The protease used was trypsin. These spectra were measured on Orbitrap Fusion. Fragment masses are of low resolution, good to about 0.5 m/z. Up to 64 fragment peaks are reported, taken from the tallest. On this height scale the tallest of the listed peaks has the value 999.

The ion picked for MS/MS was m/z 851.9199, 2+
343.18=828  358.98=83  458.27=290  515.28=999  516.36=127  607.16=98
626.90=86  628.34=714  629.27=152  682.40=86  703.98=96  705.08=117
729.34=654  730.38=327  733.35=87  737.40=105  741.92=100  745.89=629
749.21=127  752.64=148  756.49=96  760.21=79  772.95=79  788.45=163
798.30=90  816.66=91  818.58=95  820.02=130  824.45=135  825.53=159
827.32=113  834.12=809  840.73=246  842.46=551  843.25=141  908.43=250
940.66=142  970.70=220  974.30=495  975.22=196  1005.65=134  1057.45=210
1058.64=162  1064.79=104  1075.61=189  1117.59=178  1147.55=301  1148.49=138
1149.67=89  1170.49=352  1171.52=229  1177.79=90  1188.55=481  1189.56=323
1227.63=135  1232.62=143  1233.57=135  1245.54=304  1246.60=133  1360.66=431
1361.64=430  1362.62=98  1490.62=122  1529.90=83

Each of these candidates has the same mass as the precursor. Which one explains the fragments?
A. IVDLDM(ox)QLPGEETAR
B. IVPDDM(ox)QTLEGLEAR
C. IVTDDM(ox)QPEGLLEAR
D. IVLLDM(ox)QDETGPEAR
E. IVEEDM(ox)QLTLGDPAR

Answer: E, IVEEDM(ox)QLTLGDPAR. Matched b and y ions: 4 for A, 2 for B, 2 for C, 3 for D and 17 for E.

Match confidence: 99%
Annotation: 515.28 is y5, 343.18 is y3, 628.34 is y6, 729.34 is y7, 745.89 is y13 2+, 842.46 is y8, 1188.55 is b10, 1360.66 is b12, 1361.64 is y12, 1170.49 is b10-H2O, 730.38 is y7 iso1, 1189.56 is b10 iso1, 1245.54 is b11, 458.27 is y4, 1057.45 is b9-H2O, 1075.61 is b9, 1117.59 is y10, 1058.64 is b9-H2O iso1, 629.27 is y6 iso1, 1232.62 is y11, 1227.63 is b11-H2O, 824.45 is y8-H2O, 1233.57 is y11 iso1, 1246.60 is b11 iso1, 516.36 is y5 iso1, 1490.62 is y13, 1362.62 is y12 iso1, 733.35 is b6